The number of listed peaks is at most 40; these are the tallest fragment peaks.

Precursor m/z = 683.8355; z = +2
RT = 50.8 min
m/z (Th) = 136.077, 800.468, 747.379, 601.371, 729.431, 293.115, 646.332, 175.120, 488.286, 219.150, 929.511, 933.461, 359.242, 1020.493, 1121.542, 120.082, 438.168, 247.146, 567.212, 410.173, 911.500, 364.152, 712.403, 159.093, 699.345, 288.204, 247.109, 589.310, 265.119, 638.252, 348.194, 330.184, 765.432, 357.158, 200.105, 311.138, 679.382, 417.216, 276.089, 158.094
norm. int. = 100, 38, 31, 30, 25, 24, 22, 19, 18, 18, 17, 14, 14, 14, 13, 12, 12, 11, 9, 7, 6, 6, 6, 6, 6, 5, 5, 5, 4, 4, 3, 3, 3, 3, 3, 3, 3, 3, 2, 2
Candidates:
- [-17.0265]-QYYEAQLEALR (confidence 0.99)
Monoisotopic mass: 1365.6565 Da
From protein: Kinesin-like protein KIF20B isoform X1 (LOC113499871, A0A7E5W7P1)
Location: 527-537
Species: Trichoplusia ni
Measured neutral mass: 1365.656 Da
Order taken from the database: Q1-Y3
Matched peaks: immonium Y at 136.077; y7 at 800.468; y5 at 601.371; y6 at 729.431; internal YE at 293.115; y1 at 175.120; y4 at 488.286; y8 at 929.511; y3 at 359.242; b3 at 438.168; b4 at 567.212; a3 at 410.173; y8-H2O at 911.500; internal YEA at 364.152; y6-NH3 at 712.403; y2 at 288.204; a2 at 247.109; internal YE-CO at 265.119; b5 at 638.252; internal AQ at 200.105; y1-NH3 at 158.094

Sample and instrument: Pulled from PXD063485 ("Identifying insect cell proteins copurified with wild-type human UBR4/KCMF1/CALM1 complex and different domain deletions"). The sample derives from Trichoplusia ni. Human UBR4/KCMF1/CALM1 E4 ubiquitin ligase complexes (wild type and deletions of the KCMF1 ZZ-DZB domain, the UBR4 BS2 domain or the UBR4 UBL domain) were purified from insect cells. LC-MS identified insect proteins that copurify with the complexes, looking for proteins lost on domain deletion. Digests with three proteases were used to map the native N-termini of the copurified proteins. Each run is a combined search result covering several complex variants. Sample details: strain: High Five cells; material: purified recombinant human UBR4/KCMF1/CALM1 complex with copurified insect proteins; extract: HisTrap affinity and size-exclusion purification. Protease for the digest: trypsin. Setup: Orbitrap Exploris 480, HCD.